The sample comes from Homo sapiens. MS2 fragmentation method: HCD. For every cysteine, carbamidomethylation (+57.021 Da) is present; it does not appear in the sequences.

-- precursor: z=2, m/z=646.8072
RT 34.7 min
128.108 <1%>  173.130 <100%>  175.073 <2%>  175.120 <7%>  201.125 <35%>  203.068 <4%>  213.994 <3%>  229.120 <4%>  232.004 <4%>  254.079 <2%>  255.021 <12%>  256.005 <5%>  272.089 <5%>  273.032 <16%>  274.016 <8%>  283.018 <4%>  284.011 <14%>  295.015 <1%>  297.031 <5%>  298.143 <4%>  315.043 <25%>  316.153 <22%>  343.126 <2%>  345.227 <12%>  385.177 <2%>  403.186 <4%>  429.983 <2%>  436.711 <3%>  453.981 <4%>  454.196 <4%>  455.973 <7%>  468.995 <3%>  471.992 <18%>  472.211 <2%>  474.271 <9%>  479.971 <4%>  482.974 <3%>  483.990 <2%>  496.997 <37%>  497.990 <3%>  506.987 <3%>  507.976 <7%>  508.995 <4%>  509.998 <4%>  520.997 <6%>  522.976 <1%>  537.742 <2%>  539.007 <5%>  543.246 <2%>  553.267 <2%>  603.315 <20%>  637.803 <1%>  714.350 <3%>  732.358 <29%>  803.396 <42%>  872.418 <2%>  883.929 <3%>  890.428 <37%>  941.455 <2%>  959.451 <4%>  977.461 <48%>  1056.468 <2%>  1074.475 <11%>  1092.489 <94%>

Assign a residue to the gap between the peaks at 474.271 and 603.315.
The separation is 129.044, consistent with glutamate (E) at residue mass 129.043.

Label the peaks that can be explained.
173.130 (a2), 175.073 (internal SS), 175.120 (y1), 201.125 (b2), 203.068 (internal DS), 229.120 (internal LD), 298.143 (b3-H2O), 316.153 (b3), 345.227 (y3), 385.177 (b4-H2O), 403.186 (b4), 436.711 (y8-H2O++), 472.211 (b5-H2O), 474.271 (y4), 537.742 (y10-H2O++), 543.246 (b6-H2O), 603.315 (y5), 637.803 (p-H2O++), 714.350 (y6-H2O), 732.358 (y6), 803.396 (y7), 872.418 (y8-H2O), 890.428 (y8), 959.451 (y9-H2O), 977.461 (y9), 1074.475 (y10-H2O), 1092.489 (y10)

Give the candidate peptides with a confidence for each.
SLDSSAEEEGLR
Match probability: 99%